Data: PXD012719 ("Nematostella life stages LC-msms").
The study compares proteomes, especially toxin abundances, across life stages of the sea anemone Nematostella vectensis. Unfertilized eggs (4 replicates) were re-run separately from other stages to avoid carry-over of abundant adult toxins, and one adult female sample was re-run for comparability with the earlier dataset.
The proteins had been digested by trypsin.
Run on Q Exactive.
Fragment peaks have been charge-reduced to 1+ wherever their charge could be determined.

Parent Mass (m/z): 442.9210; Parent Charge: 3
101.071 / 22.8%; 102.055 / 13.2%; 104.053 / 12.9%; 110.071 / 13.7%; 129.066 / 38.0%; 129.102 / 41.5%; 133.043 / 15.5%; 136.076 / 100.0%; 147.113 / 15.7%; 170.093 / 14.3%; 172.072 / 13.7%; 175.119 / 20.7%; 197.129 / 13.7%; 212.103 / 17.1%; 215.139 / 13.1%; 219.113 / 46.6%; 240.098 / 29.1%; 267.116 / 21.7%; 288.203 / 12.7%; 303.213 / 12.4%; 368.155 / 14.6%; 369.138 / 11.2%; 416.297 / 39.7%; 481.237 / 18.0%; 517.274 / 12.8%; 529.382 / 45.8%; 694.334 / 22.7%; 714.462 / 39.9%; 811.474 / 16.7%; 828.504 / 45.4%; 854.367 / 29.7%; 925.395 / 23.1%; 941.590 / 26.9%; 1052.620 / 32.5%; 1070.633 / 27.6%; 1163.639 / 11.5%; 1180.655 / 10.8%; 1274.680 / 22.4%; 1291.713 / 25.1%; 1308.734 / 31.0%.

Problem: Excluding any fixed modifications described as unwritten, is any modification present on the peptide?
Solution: No modifications to list.

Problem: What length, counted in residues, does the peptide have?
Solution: Number of residues: 11.

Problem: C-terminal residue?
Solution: K = lysine.

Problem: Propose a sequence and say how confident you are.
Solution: QQELNGQILRK [0.99]

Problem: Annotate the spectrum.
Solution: a1 = 101.071 | E immonium = 102.055 | y1-H2O = 129.102 | y1 = 147.113 | internal NG = 172.072 | b2-NH3 = 240.098 | y2 = 303.213 | b3-H2O = 368.155 | b3-NH3 = 369.138 | y3 = 416.297 | b4-H2O = 481.237 | y4 = 529.382 | y6 = 714.462 | y7-NH3 = 811.474 | y7 = 828.504 | y8 = 941.590 | y9-H2O = 1052.620 | y9 = 1070.633

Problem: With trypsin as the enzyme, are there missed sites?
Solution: It contains 1, located after R10.